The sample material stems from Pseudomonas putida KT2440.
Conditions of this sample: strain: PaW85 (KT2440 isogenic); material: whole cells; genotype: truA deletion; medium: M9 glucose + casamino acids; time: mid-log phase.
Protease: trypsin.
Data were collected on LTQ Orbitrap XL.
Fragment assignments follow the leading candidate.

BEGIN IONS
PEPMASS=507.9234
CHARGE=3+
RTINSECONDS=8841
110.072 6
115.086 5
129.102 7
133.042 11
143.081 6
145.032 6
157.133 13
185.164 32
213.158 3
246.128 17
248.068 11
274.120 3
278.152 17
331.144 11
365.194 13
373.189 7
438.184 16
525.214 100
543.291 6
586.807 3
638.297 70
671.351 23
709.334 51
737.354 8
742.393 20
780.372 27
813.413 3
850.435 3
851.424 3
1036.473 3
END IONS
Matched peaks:
| m/z | ion |
|---|---|
| 278.152 | y2 +MK |
| 438.184 | y3 +C[Carbamidomethyl] |
| 525.214 | y4 +S |
| 638.297 | y5 +I |
| 709.334 | y6 +A |
| 780.372 | y7 +A |
| 1036.473 | y11 |
| 213.158 | b2 +IV |
| 373.189 | b3 +C[Carbamidomethyl] |
| 543.291 | b5 +LG |
| 671.351 | b7 +AG |
| 742.393 | b8 +A |
| 813.413 | b9 +A |
| 129.102 | y1-H2O |
| 185.164 | a2 |
| 115.086 | int(AA-CO) |
| 143.081 | int(AA) |
| 246.128 | int(C[Carbamidomethyl]L-CO) |
| 248.068 | int(SC[Carbamidomethyl]) |
| 274.120 | int(C[Carbamidomethyl]L) |
| 331.144 | int(C[Carbamidomethyl]LG) |
| 133.042 | C(cam) immonium |
First choice: IVC[Carbamidomethyl]LGAGAAAISC[Carbamidomethyl]MK (confidence 0.99)
Modifications: carbamidomethylation on C3 and carbamidomethylation on C13
Chemical formula: C63H112N18O19S3
Calculated mass: 1520.7513 Da
Explained intensity: 89%
Protein: NADP-dependent malic enzyme (maeB, Q88CU5)
Protein positions: 189-203